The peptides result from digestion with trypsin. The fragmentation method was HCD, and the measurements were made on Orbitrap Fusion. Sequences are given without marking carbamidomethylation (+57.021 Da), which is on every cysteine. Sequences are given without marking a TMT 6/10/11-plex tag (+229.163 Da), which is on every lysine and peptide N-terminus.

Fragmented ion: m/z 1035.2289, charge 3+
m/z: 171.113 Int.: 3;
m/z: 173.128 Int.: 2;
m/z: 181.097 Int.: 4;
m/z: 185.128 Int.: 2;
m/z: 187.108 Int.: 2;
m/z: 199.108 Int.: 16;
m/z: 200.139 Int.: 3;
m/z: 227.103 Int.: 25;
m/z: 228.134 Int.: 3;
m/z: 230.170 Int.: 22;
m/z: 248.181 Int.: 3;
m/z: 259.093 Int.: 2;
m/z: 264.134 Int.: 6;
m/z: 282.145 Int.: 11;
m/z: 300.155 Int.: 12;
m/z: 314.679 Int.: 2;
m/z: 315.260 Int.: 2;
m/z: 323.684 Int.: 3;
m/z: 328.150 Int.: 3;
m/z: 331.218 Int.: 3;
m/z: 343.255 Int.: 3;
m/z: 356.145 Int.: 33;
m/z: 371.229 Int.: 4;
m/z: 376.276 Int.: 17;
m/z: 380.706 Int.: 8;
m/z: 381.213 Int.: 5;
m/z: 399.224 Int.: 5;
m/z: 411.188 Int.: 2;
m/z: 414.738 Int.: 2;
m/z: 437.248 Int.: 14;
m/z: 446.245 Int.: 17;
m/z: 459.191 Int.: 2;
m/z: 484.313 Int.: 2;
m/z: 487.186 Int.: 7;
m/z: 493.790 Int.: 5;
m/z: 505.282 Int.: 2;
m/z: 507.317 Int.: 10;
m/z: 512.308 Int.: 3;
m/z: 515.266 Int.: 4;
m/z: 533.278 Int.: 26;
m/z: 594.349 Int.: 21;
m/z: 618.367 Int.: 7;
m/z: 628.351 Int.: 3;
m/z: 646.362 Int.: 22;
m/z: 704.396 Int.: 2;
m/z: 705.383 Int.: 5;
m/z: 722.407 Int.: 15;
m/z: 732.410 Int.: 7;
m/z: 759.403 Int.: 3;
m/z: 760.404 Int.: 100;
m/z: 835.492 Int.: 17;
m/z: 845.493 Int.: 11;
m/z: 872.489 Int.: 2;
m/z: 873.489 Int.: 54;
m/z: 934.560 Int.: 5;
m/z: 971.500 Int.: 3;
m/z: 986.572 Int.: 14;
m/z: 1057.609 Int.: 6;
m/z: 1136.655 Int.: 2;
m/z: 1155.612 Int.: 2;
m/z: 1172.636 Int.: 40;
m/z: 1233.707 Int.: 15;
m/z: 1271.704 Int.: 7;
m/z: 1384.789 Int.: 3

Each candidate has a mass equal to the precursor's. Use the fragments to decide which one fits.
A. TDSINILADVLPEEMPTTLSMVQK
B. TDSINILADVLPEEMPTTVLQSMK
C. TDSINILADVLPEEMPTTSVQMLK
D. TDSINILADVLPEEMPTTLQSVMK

It's B: TDSINILADVLPEEMPTTVLQSMK. How many b and y ions match? 15 for A, 19 for B, 15 for C and 16 for D.

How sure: confident
Fragment annotation: 171.11 -> internal-PT-CO | 181.10 -> internal-PT-H2O | 185.13 -> internal-LA | 199.11 -> internal-PT | 200.14 -> internal-IN-CO | 227.10 -> internal-PE | 228.13 -> internal-IN | 230.17 -> tag ion | 259.09 -> internal-EE | 300.16 -> internal-LAD | 331.22 -> b1 | 356.15 -> internal-PEE | 376.28 -> y1 | 399.22 -> internal-LADV | 446.25 -> b2 | 459.19 -> internal-EMPT | 487.19 -> internal-PEEM | 505.28 -> a3 | 507.32 -> y2 | 512.31 -> internal-PTTVL | 515.27 -> b3-H2O | 533.28 -> b3 | 594.35 -> y3 | 618.37 -> a4 | 628.35 -> b4-H2O | 646.36 -> b4 | 704.40 -> y4-H2O | 705.38 -> y4-NH3 | 722.41 -> y4 | 732.41 -> a5 | 760.40 -> b5 | 835.49 -> y5 | 845.49 -> a6 | 873.49 -> b6 | 934.56 -> y6 | 986.57 -> b7 | 1057.61 -> b8 | 1136.66 -> y8 | 1155.61 -> b9-NH3 | 1172.64 -> b9 | 1233.71 -> y9 | 1271.70 -> b10 | 1384.79 -> b11